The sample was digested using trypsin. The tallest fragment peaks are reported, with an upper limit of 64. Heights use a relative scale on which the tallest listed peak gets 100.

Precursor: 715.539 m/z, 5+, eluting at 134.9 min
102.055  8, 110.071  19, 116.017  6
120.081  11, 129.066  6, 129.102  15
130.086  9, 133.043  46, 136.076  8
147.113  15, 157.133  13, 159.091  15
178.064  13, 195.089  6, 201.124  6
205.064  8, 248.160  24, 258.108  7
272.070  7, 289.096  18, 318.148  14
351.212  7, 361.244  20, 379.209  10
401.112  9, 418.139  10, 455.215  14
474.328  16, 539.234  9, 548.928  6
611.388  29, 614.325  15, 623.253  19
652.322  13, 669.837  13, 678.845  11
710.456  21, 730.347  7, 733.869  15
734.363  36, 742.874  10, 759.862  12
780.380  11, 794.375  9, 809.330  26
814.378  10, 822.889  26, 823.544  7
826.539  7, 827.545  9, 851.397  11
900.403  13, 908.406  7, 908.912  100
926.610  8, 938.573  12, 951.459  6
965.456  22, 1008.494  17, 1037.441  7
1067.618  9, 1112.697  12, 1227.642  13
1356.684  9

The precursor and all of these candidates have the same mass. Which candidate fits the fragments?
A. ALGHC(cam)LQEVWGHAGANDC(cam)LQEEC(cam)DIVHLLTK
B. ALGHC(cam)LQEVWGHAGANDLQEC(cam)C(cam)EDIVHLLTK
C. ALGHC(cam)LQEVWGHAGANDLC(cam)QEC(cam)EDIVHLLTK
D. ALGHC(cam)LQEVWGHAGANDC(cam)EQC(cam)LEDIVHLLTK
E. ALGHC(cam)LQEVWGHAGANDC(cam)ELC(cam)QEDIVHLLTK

C, ALGHC(cam)LQEVWGHAGANDLC(cam)QEC(cam)EDIVHLLTK.

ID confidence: 99%
Annotated peaks: E immonium 102.06; H immonium 110.07; internal-AG 129.07; y1-H2O 129.10; y1-NH3 130.09; C(cam) immonium 133.04; y1 147.11; a2 157.13; W immonium 159.09; internal-GH 195.09; y2 248.16; internal-QE 258.11; internal-C(cam)Q 289.10; a4 351.21; y3 361.24; b4 379.21; internal-C(cam)QE 418.14; b8²⁺ 455.22; y4 474.33; b5 539.23; y13³⁺ 548.93; y5 611.39; y10²⁺ 614.33; b6 652.32; y11-H2O²⁺ 669.84; y11²⁺ 678.85; y6 710.46; b13²⁺ 730.35; y12-H2O²⁺ 733.87; y12-NH3²⁺ 734.36; y12²⁺ 742.87; b7 780.38; b15²⁺ 794.38; y13-NH3²⁺ 814.38; y13²⁺ 822.89; y7 823.54; b16²⁺ 851.40; b17-NH3²⁺ 900.40; b17²⁺ 908.91; y8 938.57; b18²⁺ 965.46; b9 1008.49; y9 1067.62; y10 1227.64; y11 1356.68